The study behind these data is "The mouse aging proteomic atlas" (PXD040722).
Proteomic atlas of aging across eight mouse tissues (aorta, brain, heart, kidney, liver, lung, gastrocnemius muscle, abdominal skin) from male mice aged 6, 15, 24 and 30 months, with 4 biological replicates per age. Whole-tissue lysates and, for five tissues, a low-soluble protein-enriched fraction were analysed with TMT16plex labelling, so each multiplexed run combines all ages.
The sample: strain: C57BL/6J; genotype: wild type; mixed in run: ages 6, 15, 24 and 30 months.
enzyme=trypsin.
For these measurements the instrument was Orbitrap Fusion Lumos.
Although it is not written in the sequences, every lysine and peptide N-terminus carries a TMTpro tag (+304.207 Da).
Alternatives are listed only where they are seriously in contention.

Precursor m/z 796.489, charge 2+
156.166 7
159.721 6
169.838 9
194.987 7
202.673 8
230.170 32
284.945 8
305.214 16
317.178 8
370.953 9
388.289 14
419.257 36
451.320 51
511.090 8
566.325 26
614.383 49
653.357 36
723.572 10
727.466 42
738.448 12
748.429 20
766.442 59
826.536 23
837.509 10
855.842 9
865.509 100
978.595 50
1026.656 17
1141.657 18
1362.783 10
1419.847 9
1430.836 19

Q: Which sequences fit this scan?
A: NFSLVLYK
Estimated confidence: 99%

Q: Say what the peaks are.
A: intact tag 305.214, b(1) 419.257, y(1) 451.320, b(2) 566.325, y(2) 614.383, b(3) 653.357, y(3) 727.466, a(4) 738.448, b(4)-18 748.429, b(4) 766.442, y(4) 826.536, b(5) 865.509, b(6) 978.595, y(6) 1026.656, b(7) 1141.657

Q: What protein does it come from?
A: Nebulin (Q9JL90), residues 400 to 407.

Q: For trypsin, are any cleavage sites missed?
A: The peptide contains none.